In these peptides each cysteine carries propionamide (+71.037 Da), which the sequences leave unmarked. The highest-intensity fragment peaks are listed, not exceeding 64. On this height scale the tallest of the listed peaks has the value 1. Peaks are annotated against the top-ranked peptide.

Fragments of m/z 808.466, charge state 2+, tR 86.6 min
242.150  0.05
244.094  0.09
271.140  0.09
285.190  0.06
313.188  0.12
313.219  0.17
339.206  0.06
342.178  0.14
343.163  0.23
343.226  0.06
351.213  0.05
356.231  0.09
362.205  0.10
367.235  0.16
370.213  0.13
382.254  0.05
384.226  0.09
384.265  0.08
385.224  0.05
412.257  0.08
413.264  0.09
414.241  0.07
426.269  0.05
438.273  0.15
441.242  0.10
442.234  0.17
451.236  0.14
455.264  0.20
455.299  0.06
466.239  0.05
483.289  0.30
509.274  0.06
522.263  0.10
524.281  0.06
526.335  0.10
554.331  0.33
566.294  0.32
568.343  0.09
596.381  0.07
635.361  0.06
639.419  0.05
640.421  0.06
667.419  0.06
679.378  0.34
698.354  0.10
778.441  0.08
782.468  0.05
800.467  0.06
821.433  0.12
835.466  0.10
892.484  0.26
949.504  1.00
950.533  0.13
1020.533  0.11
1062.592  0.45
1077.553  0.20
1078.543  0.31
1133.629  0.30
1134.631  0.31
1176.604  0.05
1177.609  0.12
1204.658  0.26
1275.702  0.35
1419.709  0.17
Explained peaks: y4 (362.205), y5 +F (509.274), y6 +G (566.294), y7 +L (679.378), y8 +V (778.441), y9 +G (835.466), y10 +G (892.484), y11 +G (949.504), y12 +L (1062.592), y13 +A (1133.629), y14 +A (1204.658), y15 +A (1275.702), b5 (412.257), b6 +A (483.289), b7 +A (554.331), b8 +L (667.419), a6 (455.299), a7 (526.335), a8 (639.419), internal-AGI (242.150), internal-GGGV (271.140), internal-AGIA (313.188), y13 isotope (1134.631)
Best candidate: VAGIAAALGGGVLGFTGGK, confident
Modified residues: none
Elemental formula: C73H122N20O21
Cleavages seen: 12 of 18
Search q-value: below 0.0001
Protein match: Syntaxin-17 (STX17, P56962)
Residues the ladder does not order: V1-I4, T16-K19

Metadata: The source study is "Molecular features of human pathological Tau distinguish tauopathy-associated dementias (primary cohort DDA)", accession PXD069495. organism=Homo sapiens. Proteolysis: trypsin. Instrument | timsTOF Pro.